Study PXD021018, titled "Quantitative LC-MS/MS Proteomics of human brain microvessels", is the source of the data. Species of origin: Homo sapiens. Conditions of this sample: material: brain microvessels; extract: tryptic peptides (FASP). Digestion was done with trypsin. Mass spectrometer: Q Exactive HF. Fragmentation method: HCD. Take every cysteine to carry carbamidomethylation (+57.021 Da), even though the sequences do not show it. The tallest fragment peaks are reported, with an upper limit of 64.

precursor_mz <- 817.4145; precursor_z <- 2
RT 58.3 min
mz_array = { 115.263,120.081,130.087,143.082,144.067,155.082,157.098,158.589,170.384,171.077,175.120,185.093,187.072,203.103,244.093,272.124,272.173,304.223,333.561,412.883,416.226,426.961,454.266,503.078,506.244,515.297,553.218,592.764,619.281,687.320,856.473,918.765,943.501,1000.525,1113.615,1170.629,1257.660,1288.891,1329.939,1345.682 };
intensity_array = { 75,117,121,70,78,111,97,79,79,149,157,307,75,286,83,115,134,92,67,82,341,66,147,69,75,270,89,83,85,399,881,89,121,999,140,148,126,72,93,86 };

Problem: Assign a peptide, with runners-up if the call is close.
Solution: TTSSSGLGSPMIVGSPR
P(correct): 99%

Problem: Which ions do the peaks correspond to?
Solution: 157.098 (internal VG); 175.120 (y1); 185.093 (b2-H2O); 203.103 (b2); 272.124 (b3-H2O); 272.173 (y2); 416.226 (y4); 515.297 (y5); 856.473 (y8); 943.501 (y9); 1000.525 (y10); 1113.615 (y11); 1170.629 (y12); 1257.660 (y13)

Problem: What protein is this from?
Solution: Myeloid-associated differentiation marker (MYADM, Q96S97), residues 14 to 30.

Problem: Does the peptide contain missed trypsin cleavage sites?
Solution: No site was missed.

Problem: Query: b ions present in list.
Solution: b2.

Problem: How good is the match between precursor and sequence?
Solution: Theory gives m/z 817.4143; the error is then +0.2 ppm.